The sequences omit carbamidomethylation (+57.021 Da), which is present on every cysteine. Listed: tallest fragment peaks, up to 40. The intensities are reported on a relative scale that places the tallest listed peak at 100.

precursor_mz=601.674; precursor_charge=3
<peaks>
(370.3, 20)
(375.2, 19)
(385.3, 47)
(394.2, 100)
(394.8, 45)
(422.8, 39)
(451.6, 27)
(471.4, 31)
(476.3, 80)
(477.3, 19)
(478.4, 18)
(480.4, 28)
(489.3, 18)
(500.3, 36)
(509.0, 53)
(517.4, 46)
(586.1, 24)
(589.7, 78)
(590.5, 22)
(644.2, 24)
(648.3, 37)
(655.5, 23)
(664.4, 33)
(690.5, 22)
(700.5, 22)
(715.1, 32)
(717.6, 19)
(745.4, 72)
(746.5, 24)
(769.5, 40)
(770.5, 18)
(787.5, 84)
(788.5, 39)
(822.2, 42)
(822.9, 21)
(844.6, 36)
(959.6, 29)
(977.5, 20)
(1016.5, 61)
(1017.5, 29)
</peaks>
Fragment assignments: 787.5 -> y7; 476.3 -> y4; 745.4 -> b6; 1016.5 -> b9; 509.0 -> b9 2+; 517.4 -> b4; 788.5 -> y7 M+1; 422.8 -> b7 2+; 844.6 -> b7; 664.4 -> b12 2+; 715.1 -> b13 2+; 959.6 -> y9; 1017.5 -> b9 M+1; 480.4 -> y9 2+; 451.6 -> b8 2+ or y8 2+; 746.5 -> b6 M+1; 644.2 -> y12 2+; 655.5 -> b12-H2O 2+; 690.5 -> y6; 370.3 -> b3; 477.3 -> y4 M+1; 375.2 -> y3; 717.6 -> y13 2+; 489.3 -> a4
Top hit: KLQFPMVGDPTLTISR
Match confidence: very high
Other candidates: none
PTMs: none; Calculated monoisotopic mass: 1801.9760 Da; Bond coverage: 8 of 15; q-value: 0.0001; Precursor neutral mass: 1802.000 Da; Order taken from the database: K1-Q3, P5-M6, G8-D9, T11-L12, I14-R16

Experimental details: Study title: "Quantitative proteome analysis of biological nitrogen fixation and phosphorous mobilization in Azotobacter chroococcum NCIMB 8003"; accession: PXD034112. Proteins were digested with trypsin. How were the spectra acquired? On Orbitrap Fusion, using CID. Fragment masses are of low resolution, good to about 0.5 m/z.